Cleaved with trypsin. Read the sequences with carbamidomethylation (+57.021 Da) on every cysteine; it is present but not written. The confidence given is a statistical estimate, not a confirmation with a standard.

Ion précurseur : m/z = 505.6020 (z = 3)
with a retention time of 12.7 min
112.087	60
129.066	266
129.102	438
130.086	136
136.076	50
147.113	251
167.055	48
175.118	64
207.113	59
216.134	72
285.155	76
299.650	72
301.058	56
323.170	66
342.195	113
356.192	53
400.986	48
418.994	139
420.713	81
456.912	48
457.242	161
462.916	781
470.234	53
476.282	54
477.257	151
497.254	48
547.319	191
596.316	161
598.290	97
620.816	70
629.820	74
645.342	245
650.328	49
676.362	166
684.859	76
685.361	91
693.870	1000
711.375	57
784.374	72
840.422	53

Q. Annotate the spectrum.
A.
ion	m/z
y1 +K	147.11
y4 +NSK	476.28
y5 +A	547.32
y6 +E	676.36
y11^2	645.34
y12^2 +P	693.87
y12^3	462.92
b2 +GA	129.07
b6	598.29
b6^2	299.65
y1-18	129.10
y1-17	130.09
y12-17^2	685.36
int(SK)	216.13
int(PTRD)	470.23
int(PTRDQL)	711.38
R-17 immonium	112.09

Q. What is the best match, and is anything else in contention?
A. GAPTRDQLEANSKK
Confidence: 0.98